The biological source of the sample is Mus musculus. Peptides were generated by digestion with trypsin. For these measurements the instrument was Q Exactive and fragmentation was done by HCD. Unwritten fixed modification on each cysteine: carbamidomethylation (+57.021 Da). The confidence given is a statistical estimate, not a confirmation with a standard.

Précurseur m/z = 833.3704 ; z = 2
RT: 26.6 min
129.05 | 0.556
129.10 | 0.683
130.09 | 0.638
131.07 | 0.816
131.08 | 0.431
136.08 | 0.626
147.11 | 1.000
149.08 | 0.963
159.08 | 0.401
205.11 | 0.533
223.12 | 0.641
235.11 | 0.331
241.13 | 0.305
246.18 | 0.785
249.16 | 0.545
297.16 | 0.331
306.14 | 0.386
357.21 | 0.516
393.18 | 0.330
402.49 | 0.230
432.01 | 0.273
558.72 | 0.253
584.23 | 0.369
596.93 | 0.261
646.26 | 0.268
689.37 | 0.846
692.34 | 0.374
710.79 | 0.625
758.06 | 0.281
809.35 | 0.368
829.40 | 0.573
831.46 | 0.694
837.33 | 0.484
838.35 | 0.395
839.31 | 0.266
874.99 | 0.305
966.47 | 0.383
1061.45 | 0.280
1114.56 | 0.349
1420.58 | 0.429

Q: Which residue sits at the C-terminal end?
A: K, that is, lysine.

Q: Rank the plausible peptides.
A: SAFSCFHHSTEEVK (99%)

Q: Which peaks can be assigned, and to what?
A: 147.11 [y1]; 246.18 [y2]; 129.10 [y1-H2O]; 130.09 [y1-NH3]; 710.79 [b12 2+]; 829.40 [y7]; 357.21 [y3-H2O]; 837.33 [b7]; 131.08 [a2]; 1420.58 [b12]; 159.08 [b2]; 306.14 [b3]; 966.47 [y8]; 692.34 [y6]; 235.11 [int(FS)]; 393.18 [b4]; 1061.45 [b9]; 646.26 [b11 2+]

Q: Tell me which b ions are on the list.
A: b2, b3, b4, b7, b9, b11 and b12.

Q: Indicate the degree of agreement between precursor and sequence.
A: The calculated m/z is 833.3699, so the error is +0.6 ppm.

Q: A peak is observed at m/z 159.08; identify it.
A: The ion b2 gives the peak at m/z 159.08; it corresponds to the first 2 residues (SA), charge 1+.